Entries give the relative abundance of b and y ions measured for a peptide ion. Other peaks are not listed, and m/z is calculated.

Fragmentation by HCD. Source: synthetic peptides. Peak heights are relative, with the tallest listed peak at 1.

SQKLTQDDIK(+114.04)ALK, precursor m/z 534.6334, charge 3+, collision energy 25
693.901   1.00 <y11^2+>
573.372   0.69 <y4>
216.098   0.32 <b2>
147.113   0.30 <y1>
331.234   0.28 <y3>
686.456   0.23 <y5>
801.483   0.23 <y6>
728.394   0.15 <b12^2+>
558.325   0.14 <b5>
260.197   0.13 <y2>
457.277   0.13 <b4>
671.852   0.11 <b11^2+>
343.732   0.10 <y5^2+>
522.788   0.09 <y8^2+>
629.854   0.09 <y10^2+>
636.333   0.09 <b10^2+>
1029.521   0.09 <b9>
343.695   0.07 <b6^2+>
344.193   0.07 <b3>
757.930   0.07 <y12^2+>
515.264   0.06 <b9^2+>
1044.568   0.03 <y8>
279.666   0.02 <b5^2+>
287.190   0.02 <y4^2+>
1145.616   0.02 <y9>

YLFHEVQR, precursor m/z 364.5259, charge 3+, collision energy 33
531.289   1.00 <y4>
334.677   0.93 <y5^2+>
402.246   0.55 <y3>
175.119   0.45 <y1>
668.347   0.40 <y5>
408.212   0.18 <y6^2+>
303.178   0.12 <y2>
815.416   0.08 <y6>
464.754   0.02 <y7^2+>

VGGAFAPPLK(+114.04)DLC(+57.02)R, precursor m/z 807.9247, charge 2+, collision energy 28
1112.588   1.00 <y8>
556.798   0.63 <y8^2+>
1183.625   0.17 <y9>
1015.535   0.13 <y7>
503.261   0.12 <b6>
1330.694   0.06 <y10>
285.156   0.05 <b4>
592.316   0.05 <y9^2+>
432.224   0.04 <b5>
214.119   0.03 <b3>
448.234   0.03 <y3>
508.271   0.03 <y7^2+>
563.261   0.03 <y4>
805.398   0.03 <y5>
665.850   0.02 <y10^2+>
175.119   0.01 <y1>
600.314   0.01 <b7>
758.390   0.01 <y13^2+>
918.483   0.01 <y6>

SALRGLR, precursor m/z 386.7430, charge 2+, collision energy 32
175.119   1.00 <y1>
345.224   0.78 <y3>
598.367   0.66 <b6>
159.076   0.60 <b2>
485.283   0.31 <b5>
428.262   0.18 <b4>
307.708   0.13 <y5^2+>
343.227   0.10 <y6^2+>
251.166   0.07 <y4^2+>
288.203   0.07 <y2>
272.160   0.06 <b3>
501.326   0.03 <y4>
614.410   0.03 <y5>

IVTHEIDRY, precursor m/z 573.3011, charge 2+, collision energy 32
467.225   1.00 <y7^2+>
416.701   0.68 <y6^2+>
933.442   0.48 <y7>
695.336   0.47 <y5>
213.160   0.28 <b2>
516.759   0.27 <y8^2+>
566.293   0.22 <y4>
832.395   0.22 <y6>
338.182   0.19 <y2>
182.081   0.08 <y1>
482.764   0.07 <b8^2+>
453.209   0.06 <y3>
580.309   0.05 <b5>
1032.511   0.05 <y8>
314.207   0.04 <b3>
451.266   0.04 <b4>
808.420   0.02 <b7>
348.172   0.01 <y5^2+>
693.393   0.01 <b6>

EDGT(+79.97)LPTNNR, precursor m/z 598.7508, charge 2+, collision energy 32
601.305   1.00 <y5>
714.389   0.09 <y6>
504.252   0.06 <y4>
301.156   0.05 <y5^2+>
175.119   0.02 <y1>
245.077   0.02 <b2>
403.205   0.02 <y3>
289.162   0.01 <y2>

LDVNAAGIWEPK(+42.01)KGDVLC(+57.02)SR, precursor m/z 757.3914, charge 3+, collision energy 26
879.454   1.00 <y15^2+>
843.935   0.89 <y14^2+>
971.994   0.65 <y17^2+>
914.972   0.50 <y16^2+>
601.322   0.44 <y10^2+>
758.882   0.37 <y12^2+>
1021.528   0.26 <y18^2+>
229.118   0.24 <b2>
1079.042   0.19 <y19^2+>
1201.636   0.19 <y10>
806.383   0.11 <y7>
513.267   0.10 <b5>
665.843   0.10 <y11^2+>
815.424   0.10 <y13^2+>
328.187   0.08 <b3>
442.230   0.06 <b4>
634.334   0.06 <y5>
934.477   0.05 <y8>
584.304   0.04 <b6>
1330.678   0.04 <y11>
467.742   0.03 <y8^2+>
535.266   0.03 <y4>
641.325   0.03 <b7>
1516.758   0.03 <y12>
422.182   0.01 <y3>
754.409   0.01 <b8>
940.489   0.01 <b9>